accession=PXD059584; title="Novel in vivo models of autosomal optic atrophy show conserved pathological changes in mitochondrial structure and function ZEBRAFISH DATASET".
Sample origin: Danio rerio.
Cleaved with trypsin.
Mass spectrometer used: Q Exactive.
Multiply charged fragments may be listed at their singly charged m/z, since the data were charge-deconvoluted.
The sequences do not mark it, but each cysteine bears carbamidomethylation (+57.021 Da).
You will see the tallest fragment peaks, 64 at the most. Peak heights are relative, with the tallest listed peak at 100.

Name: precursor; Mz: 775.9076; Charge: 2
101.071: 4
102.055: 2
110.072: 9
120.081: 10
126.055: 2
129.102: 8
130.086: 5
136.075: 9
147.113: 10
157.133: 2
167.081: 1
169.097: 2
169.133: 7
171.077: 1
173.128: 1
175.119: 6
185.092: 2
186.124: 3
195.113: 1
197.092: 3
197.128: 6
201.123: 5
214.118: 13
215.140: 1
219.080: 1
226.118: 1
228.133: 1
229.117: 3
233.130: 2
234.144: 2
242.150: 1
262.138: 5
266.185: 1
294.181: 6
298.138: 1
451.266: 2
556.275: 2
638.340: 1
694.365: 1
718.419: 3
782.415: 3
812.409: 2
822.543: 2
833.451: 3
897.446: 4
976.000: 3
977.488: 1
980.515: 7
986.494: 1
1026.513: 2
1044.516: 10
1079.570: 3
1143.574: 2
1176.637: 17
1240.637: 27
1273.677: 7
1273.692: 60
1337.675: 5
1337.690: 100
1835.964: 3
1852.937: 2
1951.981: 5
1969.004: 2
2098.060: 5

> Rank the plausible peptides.
VNPPVFDM[+15.9949]ALYLR - firm

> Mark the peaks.
1337.690 = y11; 1273.692 = y11-CH4SO; 1240.637 = y10; 1176.637 = y10-CH4SO; 214.118 = b2; 120.081 = imm. F; 1044.516 = y8; 136.075 = imm. Y; 980.515 = y8-CH4SO; 169.133 = internal PV-CO; 197.128 = internal PV; 175.119 = y1; 294.181 = internal PPV; 897.446 = y7; 833.451 = y7-CH4SO; 782.415 = y6; 197.092 = b2-NH3; 186.124 = a2; 718.419 = y6-CH4SO; 1143.574 = y9; 556.275 = internal PPVFD; 1026.513 = y8-H2O; 451.266 = y3; 219.080 = internal M[+15.9949]A; 195.113 = internal PP

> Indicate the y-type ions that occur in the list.
y1, y3, y6, y7, y8, y9, y10 and y11.

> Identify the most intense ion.
The signal at m/z 1337.690 corresponds to y11, namely the last 11 residues (PPVFDMALYLR), charge 1+.